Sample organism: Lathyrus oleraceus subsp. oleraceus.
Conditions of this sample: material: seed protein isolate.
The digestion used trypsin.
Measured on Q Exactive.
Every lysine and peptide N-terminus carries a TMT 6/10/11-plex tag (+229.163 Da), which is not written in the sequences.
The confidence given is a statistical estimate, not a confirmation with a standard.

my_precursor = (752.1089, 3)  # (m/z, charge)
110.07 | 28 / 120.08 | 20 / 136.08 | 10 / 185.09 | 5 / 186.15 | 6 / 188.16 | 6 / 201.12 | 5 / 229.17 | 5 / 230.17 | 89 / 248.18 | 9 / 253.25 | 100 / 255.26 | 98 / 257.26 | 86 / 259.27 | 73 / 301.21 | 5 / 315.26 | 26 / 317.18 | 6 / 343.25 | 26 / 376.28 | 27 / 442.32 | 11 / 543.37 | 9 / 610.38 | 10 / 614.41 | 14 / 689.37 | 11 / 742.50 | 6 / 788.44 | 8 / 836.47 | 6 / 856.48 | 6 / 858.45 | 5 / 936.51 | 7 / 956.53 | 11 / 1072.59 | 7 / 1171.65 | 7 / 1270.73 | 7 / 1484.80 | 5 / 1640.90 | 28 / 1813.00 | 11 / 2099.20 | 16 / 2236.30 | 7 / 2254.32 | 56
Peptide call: IVTAPSSVVVLTPESFK plus a sodium ion in place of a proton (+21.982 Da), site not determined, 90%
Organism: Pisum sativum
Precursor neutral mass: 2253.305 Da
Assigned peaks: 230.17 whole tag, 2254.32 precursor, 1640.90 y13, 376.28 y1, 343.25 b1, 315.26 a1, 120.08 immonium F, 614.41 b4, 1813.00 y15, 956.53 y16++, 442.32 b2, 610.38 y3, 543.37 b3, 1171.65 y8, 1270.73 y9, 1072.59 y7, 856.48 y14++, 858.45 y5